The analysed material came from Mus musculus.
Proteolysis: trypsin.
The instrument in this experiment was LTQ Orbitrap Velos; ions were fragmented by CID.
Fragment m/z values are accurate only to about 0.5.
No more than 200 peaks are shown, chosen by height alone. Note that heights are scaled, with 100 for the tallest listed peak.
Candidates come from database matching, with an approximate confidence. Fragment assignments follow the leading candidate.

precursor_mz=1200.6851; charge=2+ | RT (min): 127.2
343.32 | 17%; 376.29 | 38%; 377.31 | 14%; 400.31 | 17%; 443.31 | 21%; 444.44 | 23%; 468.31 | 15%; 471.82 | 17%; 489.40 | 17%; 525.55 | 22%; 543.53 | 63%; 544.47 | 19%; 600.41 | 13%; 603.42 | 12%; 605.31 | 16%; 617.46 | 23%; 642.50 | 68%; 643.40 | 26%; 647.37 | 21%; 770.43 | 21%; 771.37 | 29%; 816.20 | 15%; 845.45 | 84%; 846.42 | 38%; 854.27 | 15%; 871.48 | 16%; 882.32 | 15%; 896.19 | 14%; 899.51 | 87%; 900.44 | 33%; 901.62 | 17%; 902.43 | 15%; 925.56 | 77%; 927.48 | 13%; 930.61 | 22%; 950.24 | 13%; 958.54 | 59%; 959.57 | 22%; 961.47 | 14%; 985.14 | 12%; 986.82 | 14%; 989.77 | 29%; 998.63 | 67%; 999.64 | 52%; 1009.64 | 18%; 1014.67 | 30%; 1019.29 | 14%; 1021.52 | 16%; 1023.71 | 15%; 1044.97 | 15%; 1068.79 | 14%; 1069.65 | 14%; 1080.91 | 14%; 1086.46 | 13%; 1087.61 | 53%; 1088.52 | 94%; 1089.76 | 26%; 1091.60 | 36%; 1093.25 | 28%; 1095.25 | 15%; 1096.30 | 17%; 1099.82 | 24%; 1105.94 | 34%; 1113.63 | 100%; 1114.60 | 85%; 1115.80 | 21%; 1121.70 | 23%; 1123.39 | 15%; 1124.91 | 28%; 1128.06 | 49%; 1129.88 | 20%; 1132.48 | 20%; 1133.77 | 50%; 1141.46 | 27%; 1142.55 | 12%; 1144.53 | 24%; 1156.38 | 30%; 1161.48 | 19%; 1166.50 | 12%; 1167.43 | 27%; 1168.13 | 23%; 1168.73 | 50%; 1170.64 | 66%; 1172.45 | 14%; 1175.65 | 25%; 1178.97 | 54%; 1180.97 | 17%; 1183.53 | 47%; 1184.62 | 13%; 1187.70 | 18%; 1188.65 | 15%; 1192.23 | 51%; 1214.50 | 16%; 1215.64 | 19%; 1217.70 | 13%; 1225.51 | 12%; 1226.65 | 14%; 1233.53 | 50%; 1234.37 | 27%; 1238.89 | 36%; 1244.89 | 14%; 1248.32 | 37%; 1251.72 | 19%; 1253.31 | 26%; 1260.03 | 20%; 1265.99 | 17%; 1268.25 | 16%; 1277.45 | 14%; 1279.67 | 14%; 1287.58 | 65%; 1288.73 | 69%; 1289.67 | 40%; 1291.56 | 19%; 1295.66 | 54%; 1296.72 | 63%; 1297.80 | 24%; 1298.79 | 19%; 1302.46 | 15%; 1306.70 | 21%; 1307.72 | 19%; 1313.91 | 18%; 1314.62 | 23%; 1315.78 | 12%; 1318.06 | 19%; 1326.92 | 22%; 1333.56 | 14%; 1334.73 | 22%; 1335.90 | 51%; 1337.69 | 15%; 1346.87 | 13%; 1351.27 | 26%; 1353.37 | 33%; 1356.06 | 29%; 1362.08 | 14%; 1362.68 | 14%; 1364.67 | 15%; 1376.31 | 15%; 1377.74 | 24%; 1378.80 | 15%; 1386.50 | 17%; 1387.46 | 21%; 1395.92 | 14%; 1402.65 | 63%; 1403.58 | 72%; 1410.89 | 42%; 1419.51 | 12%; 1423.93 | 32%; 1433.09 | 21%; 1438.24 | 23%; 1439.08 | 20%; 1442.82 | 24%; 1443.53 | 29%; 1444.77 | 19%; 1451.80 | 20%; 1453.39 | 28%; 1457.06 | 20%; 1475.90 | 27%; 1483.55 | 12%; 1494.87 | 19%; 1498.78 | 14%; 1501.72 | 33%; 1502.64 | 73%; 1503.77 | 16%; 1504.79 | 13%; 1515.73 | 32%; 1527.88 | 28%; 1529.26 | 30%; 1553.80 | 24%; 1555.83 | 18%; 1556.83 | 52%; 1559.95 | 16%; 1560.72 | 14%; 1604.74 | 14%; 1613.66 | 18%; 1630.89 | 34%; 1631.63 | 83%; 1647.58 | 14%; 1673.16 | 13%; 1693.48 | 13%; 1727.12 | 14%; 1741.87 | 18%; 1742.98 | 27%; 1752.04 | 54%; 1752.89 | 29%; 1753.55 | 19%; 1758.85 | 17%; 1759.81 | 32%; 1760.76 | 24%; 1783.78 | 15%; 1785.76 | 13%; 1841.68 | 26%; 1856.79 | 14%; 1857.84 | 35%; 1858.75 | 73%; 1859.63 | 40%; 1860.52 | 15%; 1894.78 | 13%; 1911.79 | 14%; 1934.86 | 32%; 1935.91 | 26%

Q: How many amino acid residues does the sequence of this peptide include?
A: A total of 17 residues.

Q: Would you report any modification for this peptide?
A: Yes, it bears a TMT 6/10/11-plex tag on the N-terminus, N-ethylmaleimide on C13 and a TMT 6/10/11-plex tag on K17.

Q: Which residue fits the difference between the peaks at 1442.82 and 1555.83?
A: Here the gap is 113.01, a match for leucine or isoleucine (L/I) with its residue mass of 113.08.

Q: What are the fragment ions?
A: 376.29 y1 +K[+229.1629] | 489.40 y2 +L | 617.46 y4 +GA | 845.45 y5 +C[+125.0477] | 958.54 y6 +I | 1087.61 y7 +E | 1287.58 y9 +TV | 1402.65 y10 +D | 1501.72 y11 +V | 1630.89 y12 +E | 1758.85 y13 +Q | 1857.84 y14 +V | 343.32 b1 +[+229.1629]-I | 642.50 b4 +TVV | 770.43 b5 +Q | 899.51 b6 +E | 998.63 b7 +V | 1113.63 b8 +D | 1442.82 b11 +TVE | 1555.83 b12 +I | 600.41 y4-NH3 | 1741.87 y13-NH3 | 643.40 b4 isotope | 846.42 y5 isotope | 900.44 b6 isotope | 959.57 y6 isotope | 999.64 b7 isotope | 1114.60 b8 isotope

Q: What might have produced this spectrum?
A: [+229.1629]-ITVVQEVDTVEIC[+125.0477]GALK[+229.1629]
Match confidence: 0.99

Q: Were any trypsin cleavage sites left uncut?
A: None present.

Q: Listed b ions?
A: b1, b4, b5, b6, b7, b8, b11 and b12.